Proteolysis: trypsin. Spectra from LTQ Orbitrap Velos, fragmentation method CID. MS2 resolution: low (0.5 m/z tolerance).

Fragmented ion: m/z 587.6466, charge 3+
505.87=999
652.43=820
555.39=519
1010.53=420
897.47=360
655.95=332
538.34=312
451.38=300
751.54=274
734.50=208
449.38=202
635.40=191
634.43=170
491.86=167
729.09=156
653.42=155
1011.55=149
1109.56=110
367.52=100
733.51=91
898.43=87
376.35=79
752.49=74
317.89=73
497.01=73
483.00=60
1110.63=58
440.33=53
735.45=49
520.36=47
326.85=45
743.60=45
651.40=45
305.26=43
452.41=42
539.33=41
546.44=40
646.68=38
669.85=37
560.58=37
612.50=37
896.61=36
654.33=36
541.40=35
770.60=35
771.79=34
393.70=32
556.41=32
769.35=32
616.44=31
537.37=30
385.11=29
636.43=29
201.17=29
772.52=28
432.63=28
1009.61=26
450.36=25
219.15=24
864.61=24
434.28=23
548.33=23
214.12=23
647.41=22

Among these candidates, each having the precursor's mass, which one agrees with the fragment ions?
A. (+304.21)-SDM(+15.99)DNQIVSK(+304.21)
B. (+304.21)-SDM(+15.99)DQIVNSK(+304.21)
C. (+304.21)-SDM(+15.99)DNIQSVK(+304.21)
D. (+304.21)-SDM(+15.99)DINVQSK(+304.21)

Option B. Count of matched b and y ions: 6 for A, 14 for B, 4 for C and 6 for D.

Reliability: near certain
Matched peaks: 505.87 -> b6++, 652.43 -> y3, 555.39 -> b7++, 1010.53 -> b6, 897.47 -> b5, 655.95 -> b9++, 538.34 -> y2, 451.38 -> y1, 751.54 -> y4, 734.50 -> y4-NH3, 449.38 -> b5++, 635.40 -> y3-NH3, 634.43 -> y3-H2O, 653.42 -> y3 iso1, 1011.55 -> b6 iso1, 1109.56 -> b7, 733.51 -> y4-H2O, 898.43 -> b5 iso1, 752.49 -> y4 iso1, 1110.63 -> b7 iso1, 735.45 -> y4-NH3 iso1, 520.36 -> y2-H2O, 452.41 -> y1 iso1, 539.33 -> y2 iso1, 612.50 -> b8++, 769.35 -> b4, 864.61 -> y5